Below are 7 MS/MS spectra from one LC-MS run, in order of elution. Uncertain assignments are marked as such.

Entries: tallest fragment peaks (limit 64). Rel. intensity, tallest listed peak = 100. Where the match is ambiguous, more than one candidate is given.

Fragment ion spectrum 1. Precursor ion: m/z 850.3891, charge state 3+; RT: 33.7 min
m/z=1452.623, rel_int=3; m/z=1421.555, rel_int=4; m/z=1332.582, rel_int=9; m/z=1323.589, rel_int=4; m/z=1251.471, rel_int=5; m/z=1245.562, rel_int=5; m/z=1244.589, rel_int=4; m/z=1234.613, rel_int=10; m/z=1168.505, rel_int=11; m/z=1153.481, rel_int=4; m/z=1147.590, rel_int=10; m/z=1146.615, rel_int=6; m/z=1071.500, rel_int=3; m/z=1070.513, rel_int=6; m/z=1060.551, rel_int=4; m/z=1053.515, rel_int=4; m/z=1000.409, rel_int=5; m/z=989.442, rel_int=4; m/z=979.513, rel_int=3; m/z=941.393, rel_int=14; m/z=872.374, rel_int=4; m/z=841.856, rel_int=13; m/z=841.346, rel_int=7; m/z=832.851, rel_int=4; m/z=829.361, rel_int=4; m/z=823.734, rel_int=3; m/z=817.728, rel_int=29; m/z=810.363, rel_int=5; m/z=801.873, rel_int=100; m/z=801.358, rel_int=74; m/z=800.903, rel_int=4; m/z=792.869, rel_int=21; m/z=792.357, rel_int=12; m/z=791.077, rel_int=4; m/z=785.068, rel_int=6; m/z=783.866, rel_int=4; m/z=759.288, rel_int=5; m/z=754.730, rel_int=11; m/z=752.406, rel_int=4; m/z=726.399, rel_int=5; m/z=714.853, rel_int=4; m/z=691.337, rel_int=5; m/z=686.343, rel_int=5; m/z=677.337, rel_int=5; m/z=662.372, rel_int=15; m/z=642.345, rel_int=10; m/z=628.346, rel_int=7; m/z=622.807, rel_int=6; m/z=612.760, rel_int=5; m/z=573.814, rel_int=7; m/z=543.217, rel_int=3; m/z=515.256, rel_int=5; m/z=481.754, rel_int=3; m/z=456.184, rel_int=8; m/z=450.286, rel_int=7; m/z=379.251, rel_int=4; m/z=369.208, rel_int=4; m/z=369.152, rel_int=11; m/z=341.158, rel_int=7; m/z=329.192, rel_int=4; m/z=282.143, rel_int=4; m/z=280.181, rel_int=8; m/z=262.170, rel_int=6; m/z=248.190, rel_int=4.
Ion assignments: 248.190 -> y2 +PK[Label:2H(4)]; 1000.409 -> y9; 1168.505 -> y11 +PA; 989.442 -> b8; 1244.589 -> b11 +ALA; 622.807 -> b11^2+; 691.337 -> b12^2+ +H; 1070.513 -> y11-H3PO4; 369.208 -> b3-H3PO4; 481.754 -> b9-H3PO4^2+; 1146.615 -> b11-H3PO4; 573.814 -> b11-H3PO4^2+; 642.345 -> b12-H3PO4^2+; 726.399 -> b14-H3PO4^2+; 817.728 -> precursor-H3PO4^3+
Possible peptides:
1) R[Label:13C(6)]HS[Phospho]ASNLHALAHPAPSPGSC[Carbamidomethyl]S[Phospho]PK[Label:2H(4)] (0.25)
2) R[Label:13C(6)]HS[Phospho]ASNLHALAHPAPS[Phospho]PGSC[Carbamidomethyl]SPK[Label:2H(4)] (0.20)
3) R[Label:13C(6)]HSAS[Phospho]NLHALAHPAPSPGSC[Carbamidomethyl]S[Phospho]PK[Label:2H(4)] (0.15)
4) R[Label:13C(6)]HSAS[Phospho]NLHALAHPAPS[Phospho]PGSC[Carbamidomethyl]SPK[Label:2H(4)] (0.15)
The site of the modification is ambiguous.

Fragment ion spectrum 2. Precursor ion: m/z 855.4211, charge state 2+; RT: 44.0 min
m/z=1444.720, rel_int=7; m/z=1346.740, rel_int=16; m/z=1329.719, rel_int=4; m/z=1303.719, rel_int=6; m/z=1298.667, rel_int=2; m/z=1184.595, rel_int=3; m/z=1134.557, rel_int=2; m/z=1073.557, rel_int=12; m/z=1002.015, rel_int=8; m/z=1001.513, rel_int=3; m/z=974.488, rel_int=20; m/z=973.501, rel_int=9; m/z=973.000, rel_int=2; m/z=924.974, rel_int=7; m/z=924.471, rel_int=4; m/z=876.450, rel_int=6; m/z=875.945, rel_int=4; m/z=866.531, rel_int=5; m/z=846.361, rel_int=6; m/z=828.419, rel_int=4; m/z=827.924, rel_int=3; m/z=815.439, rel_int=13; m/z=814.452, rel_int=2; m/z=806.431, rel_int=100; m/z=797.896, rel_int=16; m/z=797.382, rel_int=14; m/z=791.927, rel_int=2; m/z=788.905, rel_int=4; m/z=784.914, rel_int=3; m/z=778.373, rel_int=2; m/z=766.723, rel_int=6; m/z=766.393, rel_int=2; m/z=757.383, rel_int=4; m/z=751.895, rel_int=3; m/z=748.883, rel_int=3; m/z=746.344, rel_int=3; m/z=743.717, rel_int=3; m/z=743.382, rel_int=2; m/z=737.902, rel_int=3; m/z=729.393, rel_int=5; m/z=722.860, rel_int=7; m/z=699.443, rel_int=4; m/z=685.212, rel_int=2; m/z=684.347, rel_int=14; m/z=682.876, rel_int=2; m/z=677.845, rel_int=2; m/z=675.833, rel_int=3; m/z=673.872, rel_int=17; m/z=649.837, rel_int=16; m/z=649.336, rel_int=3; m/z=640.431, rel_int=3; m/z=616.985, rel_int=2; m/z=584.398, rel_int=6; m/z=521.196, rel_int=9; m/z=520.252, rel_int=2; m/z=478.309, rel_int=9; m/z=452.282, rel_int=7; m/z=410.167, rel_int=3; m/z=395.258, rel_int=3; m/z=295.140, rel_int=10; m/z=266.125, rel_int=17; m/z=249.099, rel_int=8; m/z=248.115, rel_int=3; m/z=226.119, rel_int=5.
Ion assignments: 478.309 -> y4; 640.431 -> y5 +R[Label:13C(6)]; 866.531 -> y7 +PE; 1444.720 -> y11; 722.860 -> y11^2+; 266.125 -> b2 +HQ; 1346.740 -> y11-H3PO4; 673.872 -> y11-H3PO4^2+; 737.902 -> y12-H3PO4^2+; 778.373 -> y12-NH3^2+; 248.115 -> b2-H2O; 249.099 -> b2-NH3; 746.344 -> b6-H3PO4; 1134.557 -> b9-H3PO4; 806.431 -> precursor-H3PO4^2+; 226.119 -> int QP
Possible peptides:
1) HQPWQS[Phospho]PER[Label:13C(6)]PLSR[Label:13C(6)] (0.80)

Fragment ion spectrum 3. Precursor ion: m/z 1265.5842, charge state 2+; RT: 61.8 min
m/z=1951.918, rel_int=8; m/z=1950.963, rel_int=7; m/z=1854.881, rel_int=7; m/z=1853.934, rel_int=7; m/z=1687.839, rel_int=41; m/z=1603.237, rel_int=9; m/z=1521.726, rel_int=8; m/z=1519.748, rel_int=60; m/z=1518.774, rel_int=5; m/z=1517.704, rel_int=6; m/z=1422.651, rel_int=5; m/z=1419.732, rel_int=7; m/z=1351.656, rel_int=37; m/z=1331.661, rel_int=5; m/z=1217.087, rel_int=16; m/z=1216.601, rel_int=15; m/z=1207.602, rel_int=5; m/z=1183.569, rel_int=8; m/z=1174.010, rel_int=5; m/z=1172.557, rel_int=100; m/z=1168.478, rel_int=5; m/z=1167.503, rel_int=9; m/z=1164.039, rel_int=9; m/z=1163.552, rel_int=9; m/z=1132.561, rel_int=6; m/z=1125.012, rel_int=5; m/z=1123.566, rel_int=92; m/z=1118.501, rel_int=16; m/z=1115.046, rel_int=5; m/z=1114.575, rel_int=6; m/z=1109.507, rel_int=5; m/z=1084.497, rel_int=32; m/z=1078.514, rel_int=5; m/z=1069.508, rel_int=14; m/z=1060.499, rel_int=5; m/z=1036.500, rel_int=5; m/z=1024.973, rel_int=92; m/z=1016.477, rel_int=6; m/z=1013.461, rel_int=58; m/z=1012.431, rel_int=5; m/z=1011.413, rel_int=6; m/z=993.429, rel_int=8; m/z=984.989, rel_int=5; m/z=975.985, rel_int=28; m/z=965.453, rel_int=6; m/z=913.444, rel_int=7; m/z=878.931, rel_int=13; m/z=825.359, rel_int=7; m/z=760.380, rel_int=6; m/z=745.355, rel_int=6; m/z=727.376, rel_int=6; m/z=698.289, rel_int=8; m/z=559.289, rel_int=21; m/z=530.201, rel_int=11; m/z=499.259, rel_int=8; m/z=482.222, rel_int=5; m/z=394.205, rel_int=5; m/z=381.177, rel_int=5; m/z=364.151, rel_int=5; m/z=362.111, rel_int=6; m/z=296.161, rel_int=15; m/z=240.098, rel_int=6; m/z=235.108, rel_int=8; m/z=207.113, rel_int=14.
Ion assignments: 499.259 -> y5; 1013.461 -> y11; 1084.497 -> y12 +A; 1183.569 -> y13 +V; 1351.656 -> y15 +PA; 1519.748 -> y17 +PA; 760.380 -> y17^2+; 1687.839 -> y19 +PA; 1024.973 -> y22^2+ +PPS[Phospho]; 1172.557 -> y25^2+ +PPT; 381.177 -> b4; 482.222 -> b5 +T; 1011.413 -> b10; 1517.704 -> b16; 878.931 -> y20-H3PO4^2+; 1950.963 -> y22-H3PO4; 975.985 -> y22-H3PO4^2+; 1123.566 -> y25-H3PO4^2+; 1163.552 -> y25-H2O^2+; 1164.039 -> y25-NH3^2+; 745.355 -> b8-H3PO4; 913.444 -> b10-H3PO4; 1419.732 -> b16-H3PO4; 1216.601 -> precursor-H3PO4^2+; 296.161 -> int PPT; 362.111 -> int PPS[Phospho]; 530.201 -> int PPS[Phospho]PA
Possible peptides:
1) GEPPTPPS[Phospho]PAPAPAVAPGGSSESSSGR[Label:13C(6)] (0.90)
Mods: phosphorylation on S8 and a heavy SILAC label on R27
Monoisotopic mass: 2529.1480 Da
Mass error: +2.3 ppm
Cleavages seen: 10 of 26
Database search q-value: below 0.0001
Stretches of unproven order: G1-E2, P6-S8, P9-A10, P11-A12, P13-A14, P17-E22, S23-R27

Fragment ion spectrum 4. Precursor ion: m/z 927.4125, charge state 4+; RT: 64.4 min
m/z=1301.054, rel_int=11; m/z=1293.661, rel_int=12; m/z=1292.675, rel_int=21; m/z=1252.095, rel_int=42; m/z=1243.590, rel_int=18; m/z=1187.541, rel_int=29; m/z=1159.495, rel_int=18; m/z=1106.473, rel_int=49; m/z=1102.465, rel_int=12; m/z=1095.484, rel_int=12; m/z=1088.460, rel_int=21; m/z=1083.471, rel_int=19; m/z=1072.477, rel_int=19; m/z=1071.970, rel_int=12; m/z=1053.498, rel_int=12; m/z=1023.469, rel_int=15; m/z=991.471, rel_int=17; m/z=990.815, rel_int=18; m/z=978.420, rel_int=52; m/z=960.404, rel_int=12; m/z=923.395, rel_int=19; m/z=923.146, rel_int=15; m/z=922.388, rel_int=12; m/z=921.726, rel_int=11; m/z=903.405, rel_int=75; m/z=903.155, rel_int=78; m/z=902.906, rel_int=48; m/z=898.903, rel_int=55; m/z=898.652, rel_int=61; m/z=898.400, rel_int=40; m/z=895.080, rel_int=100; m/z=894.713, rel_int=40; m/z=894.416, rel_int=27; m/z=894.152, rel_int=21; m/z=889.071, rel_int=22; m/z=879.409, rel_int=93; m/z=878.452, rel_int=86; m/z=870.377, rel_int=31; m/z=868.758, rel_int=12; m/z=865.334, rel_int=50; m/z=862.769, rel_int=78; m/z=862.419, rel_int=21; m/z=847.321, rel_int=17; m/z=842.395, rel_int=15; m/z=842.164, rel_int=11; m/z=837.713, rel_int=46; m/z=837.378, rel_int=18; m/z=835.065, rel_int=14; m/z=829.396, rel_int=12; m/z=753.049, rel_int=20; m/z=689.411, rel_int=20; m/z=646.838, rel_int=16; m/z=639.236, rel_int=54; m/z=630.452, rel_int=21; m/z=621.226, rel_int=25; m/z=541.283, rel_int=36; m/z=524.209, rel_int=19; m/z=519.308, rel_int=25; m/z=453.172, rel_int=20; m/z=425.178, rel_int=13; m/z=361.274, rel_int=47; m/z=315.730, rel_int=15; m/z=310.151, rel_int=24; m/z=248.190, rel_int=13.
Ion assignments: 361.274 -> y3 +PLK[Label:2H(4)]; 630.452 -> y5 +HK[Label:2H(4)]; 315.730 -> y5^2+; 1023.469 -> y26^3+; 453.172 -> b4; 524.209 -> b5 +A; 639.236 -> b6 +D; 865.334 -> b8 +PE; 978.420 -> b9 +I; 1106.473 -> b10 +Q; 1292.675 -> y11-H3PO4; 646.838 -> y11-H3PO4^2+; 1252.095 -> y22-H3PO4^2+; 621.226 -> b6-H2O; 847.321 -> b8-H2O; 960.404 -> b9-H2O; 1088.460 -> b10-H2O; 425.178 -> a4; 923.146 -> precursor-NH3^4+; 923.395 -> precursor-NH3^4+ iso1
Possible peptides:
1) EDAHADPEIQPMK[Label:2H(4)]EDDGTFGEYS[Phospho]DAEDHK[Label:2H(4)]PLK[Label:2H(4)] (0.90)
Mods: a SILAC label on K13, phosphorylation on S23, a SILAC label on K29 and a SILAC label on K32
Monoisotopic mass: 3705.6208 Da
Mass error: +0.0 ppm
Cleavages seen: 8 of 31
Stretches of unproven order: E1-H4, P7-E8, P11-D27, H28-K29, P30-K32

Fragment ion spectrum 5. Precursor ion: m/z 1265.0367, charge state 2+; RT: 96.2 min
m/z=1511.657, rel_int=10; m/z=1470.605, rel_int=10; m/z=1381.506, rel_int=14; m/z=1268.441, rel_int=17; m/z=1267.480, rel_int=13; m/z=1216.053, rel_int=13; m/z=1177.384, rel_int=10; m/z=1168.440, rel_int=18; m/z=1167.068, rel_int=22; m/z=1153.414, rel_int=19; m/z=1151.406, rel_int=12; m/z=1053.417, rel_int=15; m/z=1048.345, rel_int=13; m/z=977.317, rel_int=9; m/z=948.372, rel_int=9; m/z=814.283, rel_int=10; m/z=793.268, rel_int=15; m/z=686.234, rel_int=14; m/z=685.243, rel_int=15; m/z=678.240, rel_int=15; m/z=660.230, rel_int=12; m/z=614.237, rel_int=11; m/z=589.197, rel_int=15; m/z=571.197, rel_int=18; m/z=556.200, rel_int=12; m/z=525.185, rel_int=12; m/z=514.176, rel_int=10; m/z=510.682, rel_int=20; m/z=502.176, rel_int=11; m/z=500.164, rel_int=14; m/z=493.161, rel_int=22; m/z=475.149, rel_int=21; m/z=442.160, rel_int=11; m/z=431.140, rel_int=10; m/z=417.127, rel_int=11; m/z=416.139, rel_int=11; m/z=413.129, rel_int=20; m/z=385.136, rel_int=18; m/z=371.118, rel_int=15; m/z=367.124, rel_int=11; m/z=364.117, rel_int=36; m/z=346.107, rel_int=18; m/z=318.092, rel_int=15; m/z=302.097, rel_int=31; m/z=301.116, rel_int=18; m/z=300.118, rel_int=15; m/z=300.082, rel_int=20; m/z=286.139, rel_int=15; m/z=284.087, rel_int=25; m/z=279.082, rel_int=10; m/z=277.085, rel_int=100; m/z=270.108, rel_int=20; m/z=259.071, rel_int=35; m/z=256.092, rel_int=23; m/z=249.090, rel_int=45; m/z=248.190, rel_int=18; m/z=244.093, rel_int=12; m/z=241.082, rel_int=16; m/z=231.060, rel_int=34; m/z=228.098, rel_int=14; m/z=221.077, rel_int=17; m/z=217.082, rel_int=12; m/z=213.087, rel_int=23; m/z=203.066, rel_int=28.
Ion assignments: 678.240 -> y5; 277.085 -> b2 +M[Oxidation]E; 364.117 -> b3 +S; 493.161 -> b4 +E; 660.230 -> y5-H2O; 213.087 -> b2-CH4SO; 259.071 -> b2-H2O; 300.118 -> b3-CH4SO; 346.107 -> b3-H2O; 475.149 -> b4-H2O; 249.090 -> a2; 1216.053 -> precursor-H3PO4^2+
Possible peptides:
1) M[Oxidation]ESEK[Label:2H(4)]IYMTANPYLC[Carbamidomethyl]T[Phospho]EC[Carbamidomethyl]GK[Label:2H(4)] (0.25)

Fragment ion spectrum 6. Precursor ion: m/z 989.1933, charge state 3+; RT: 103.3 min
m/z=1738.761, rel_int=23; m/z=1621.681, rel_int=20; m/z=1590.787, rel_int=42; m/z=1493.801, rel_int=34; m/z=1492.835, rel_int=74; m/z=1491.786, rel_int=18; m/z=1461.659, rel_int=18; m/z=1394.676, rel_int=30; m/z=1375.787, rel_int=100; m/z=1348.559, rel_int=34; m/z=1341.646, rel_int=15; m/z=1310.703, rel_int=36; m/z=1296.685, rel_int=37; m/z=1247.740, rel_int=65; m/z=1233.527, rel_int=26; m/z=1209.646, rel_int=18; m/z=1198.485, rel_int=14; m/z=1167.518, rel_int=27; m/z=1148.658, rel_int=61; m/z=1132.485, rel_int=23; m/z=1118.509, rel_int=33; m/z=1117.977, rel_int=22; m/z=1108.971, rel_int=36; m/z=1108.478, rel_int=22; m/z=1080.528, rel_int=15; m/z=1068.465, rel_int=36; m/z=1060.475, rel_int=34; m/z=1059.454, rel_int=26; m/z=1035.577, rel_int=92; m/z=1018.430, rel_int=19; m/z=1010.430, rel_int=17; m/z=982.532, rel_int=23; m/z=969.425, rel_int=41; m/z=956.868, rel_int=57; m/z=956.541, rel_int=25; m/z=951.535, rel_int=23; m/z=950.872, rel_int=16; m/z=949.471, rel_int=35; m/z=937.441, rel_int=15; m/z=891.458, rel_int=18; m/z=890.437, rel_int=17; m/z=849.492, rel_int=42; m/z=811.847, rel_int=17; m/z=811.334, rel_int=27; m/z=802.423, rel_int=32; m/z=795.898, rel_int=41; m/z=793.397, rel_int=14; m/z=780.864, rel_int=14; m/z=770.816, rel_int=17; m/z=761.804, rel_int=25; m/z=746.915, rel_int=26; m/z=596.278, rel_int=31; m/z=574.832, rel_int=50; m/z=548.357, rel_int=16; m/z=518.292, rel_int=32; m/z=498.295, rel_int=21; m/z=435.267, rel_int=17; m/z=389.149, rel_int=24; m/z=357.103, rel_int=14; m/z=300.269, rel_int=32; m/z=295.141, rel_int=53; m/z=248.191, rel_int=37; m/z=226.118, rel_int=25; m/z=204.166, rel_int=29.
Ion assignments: 248.191 -> y2 +PK[Label:2H(4)]; 802.423 -> y7; 1080.528 -> y9 +YD; 1394.676 -> y13; 1590.787 -> y15 +PV; 795.898 -> y15^2+; 849.492 -> b7; 1035.577 -> b8 +W; 518.292 -> b8^2+; 1148.658 -> b9 +I; 574.832 -> b9^2+; 1247.740 -> b10 +V; 1375.787 -> b11 +Q; 982.532 -> y9-H3PO4; 1209.646 -> y12-H3PO4; 1296.685 -> y13-H3PO4; 1492.835 -> y15-H3PO4; 746.915 -> y15-H3PO4^2+; 1310.703 -> b24-H3PO4^2+; 956.541 -> precursor-H3PO4^3+; 226.118 -> int QP; 956.868 -> precursor-H3PO4^3+ iso1
Possible peptides:
1) LIR[Label:13C(6)]PEYAWIVQPVSGAVYDR[Label:13C(6)]PGAS[Phospho]PK[Label:2H(4)] (0.90)
Mods: a heavy SILAC label on R3, a heavy SILAC label on R20, phosphorylation on S24 and a SILAC label on K26
Monoisotopic mass: 2964.5603 Da
Mass error: -0.8 ppm
Cleavages seen: 9 of 25
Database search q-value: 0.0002
Stretches of unproven order: L1-A7, P12-V13, S14-V17, Y18-D19, R20-S24, P25-K26

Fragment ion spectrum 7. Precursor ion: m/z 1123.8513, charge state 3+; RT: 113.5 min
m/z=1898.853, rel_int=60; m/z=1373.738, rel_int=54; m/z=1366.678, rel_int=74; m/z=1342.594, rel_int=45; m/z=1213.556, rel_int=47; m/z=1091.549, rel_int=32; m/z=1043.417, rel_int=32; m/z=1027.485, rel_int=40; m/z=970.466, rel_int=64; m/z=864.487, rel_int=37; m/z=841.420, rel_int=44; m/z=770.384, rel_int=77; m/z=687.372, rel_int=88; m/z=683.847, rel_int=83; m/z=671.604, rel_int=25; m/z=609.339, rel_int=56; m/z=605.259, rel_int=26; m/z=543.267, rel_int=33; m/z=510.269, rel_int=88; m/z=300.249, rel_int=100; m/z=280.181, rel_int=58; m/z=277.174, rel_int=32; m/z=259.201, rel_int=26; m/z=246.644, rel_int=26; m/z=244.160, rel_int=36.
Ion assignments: 280.181 -> y2 +K[Label:2H(4)]E; 510.269 -> y4 +TE; 609.339 -> y5 +V; 1373.738 -> y12; 687.372 -> y12^2+; 543.267 -> b4; 770.384 -> b7 +AGV; 841.420 -> b8 +A; 970.466 -> b9 +E; 1027.485 -> b10 +G; 1213.556 -> b11 +W; 1342.594 -> b12 +E; 1898.853 -> b18-H3PO4
Possible peptides:
1) HYELAGVAEGWEEGTEAS[Phospho]PPTLQEVVTEK[Label:2H(4)]E (0.70)
2) HYELAGVAEGWEEGT[Phospho]EASPPTLQEVVTEK[Label:2H(4)]E (0.15)
The site of the modification is ambiguous.

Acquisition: The biological source of the sample is Homo sapiens. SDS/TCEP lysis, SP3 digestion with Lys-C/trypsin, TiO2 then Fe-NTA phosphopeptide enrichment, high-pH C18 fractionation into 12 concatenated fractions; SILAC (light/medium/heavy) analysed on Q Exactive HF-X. Recorded for this sample: strain: Jurkat (CD22BBz CAR clone) co-incubated with NALM6; material: cells; time: 15 min co-incubation; extract: phosphopeptides (TiO2 and Fe-NTA enrichment); fraction: high pH fraction 5. Digestion enzyme: trypsin. Mass spectrometer Q Exactive HF-X, fragmentation HCD.